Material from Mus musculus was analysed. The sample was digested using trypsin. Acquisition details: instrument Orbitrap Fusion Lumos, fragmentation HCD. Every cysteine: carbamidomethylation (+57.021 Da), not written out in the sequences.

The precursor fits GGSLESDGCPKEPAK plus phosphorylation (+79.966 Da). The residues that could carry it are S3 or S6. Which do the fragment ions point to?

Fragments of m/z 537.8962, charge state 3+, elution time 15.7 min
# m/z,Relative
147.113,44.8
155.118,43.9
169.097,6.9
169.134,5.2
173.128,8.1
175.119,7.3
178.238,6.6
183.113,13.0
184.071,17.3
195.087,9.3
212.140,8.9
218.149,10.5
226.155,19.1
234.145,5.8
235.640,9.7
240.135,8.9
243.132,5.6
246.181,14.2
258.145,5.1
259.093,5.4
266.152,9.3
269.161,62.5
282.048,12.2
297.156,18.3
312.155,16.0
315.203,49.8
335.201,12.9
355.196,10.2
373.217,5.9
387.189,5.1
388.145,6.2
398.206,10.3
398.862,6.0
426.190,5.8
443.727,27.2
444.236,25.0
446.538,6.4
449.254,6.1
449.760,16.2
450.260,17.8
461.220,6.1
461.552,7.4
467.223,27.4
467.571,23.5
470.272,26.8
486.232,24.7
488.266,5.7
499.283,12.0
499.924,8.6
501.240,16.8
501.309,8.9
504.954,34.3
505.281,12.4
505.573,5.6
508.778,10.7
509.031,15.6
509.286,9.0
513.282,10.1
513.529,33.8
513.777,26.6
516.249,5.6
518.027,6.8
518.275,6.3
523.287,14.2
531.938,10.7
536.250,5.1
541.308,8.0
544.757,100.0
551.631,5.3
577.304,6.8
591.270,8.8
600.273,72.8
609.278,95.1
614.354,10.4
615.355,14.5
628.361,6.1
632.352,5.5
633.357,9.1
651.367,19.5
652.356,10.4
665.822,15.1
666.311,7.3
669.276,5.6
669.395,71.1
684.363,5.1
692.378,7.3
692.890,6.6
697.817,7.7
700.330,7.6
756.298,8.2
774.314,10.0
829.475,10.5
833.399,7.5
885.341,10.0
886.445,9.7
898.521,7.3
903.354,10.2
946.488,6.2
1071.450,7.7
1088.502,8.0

GGS(+79.97)LESDGCPKEPAK, with S3 as the site. It is S3, and not S6, that fits y10²⁺ at 544.757, y11²⁺ at 609.278 and y12²⁺ at 665.822.

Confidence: very high, 99%
Peak labels: [(147.11, "y1"), (218.15, "y2"), (315.20, "y3"), (669.40, "y6"), (335.20, "y6²⁺"), (886.45, "y8"), (443.73, "y8²⁺"), (501.24, "y9²⁺"), (1088.50, "y10"), (544.76, "y10²⁺"), (609.28, "y11²⁺"), (665.82, "y12²⁺"), (282.05, "b3"), (536.25, "y10-NH3²⁺"), (600.27, "y11-H2O²⁺"), (700.33, "y13-H3PO4²⁺"), (184.07, "b3-H3PO4"), (297.16, "b4-H3PO4"), (355.20, "internal PKE"), (523.29, "internal PKEPA")]